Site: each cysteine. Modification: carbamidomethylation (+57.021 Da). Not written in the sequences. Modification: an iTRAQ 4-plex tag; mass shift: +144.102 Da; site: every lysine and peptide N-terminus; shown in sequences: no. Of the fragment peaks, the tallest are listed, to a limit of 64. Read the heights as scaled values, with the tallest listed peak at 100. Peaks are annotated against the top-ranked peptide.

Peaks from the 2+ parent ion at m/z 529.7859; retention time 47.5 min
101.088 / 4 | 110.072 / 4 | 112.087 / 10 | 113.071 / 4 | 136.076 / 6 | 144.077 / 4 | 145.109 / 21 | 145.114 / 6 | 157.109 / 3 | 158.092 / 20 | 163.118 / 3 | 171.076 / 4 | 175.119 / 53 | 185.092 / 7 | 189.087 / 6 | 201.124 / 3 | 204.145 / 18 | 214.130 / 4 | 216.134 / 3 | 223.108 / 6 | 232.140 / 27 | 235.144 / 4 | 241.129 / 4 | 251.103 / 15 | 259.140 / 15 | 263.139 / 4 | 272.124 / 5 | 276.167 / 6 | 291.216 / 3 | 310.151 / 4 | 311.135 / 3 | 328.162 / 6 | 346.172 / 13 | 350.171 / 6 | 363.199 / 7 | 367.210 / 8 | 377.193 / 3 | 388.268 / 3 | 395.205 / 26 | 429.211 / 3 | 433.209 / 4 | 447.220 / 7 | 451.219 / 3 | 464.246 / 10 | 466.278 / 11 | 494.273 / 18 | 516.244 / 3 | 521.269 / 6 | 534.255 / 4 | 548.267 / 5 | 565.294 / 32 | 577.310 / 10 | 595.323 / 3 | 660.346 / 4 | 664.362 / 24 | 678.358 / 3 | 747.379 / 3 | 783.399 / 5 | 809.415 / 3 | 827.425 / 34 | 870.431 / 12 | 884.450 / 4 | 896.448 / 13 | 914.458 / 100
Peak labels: y1 +R 175.119 | y2 +T 276.167 | y3 +S 363.199 | y4 +T 464.246 | y5 +T 565.294 | y6 +V 664.362 | y7 +Y 827.425 | b1 +S 232.140 | b2 +Y 395.205 | b3 +V 494.273 | b4 +T 595.323 | b6 +TS 783.399 | b7 +T 884.450 | y1-H2O 157.109 | y1-NH3 158.092 | y2-NH3 259.140 | y3-NH3 346.172 | y4-NH3 447.220 | y5-NH3 548.267 | y7-H2O 809.415 | b2-H2O 377.193 | b4-H2O 577.310 | b5-H2O 678.358 | a1 204.145 | a2 367.210 | a3 466.278 | p-NH3++ 521.269 | int TS-H2O 171.076 | int TS 189.087 | int VT 201.124 | int YV-CO 235.144 | int YV 263.139 | R-NH3 immonium 112.087 | Y immonium 136.076 | tag ion 145.109
Best match: SYVTTSTR
Probability correct: 0.99
Alternative assignments: none in contention
Mods: only the fixed ones
Calculated monoisotopic mass: 1057.5526 Da
Precursor error: +4.4 ppm
Intensity explained: 64%
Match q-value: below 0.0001
Source protein: Vimentin (Vim, P20152)
Protein positions: 29-36
Observed mass: 1057.557 Da

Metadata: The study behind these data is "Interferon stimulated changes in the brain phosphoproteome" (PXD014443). The sample was obtained from Mus musculus. Sample details: material: primary astrocytes; extract: singly phosphorylated peptides; fraction: 2. The peptides result from digestion with trypsin. Acquired on Q Exactive.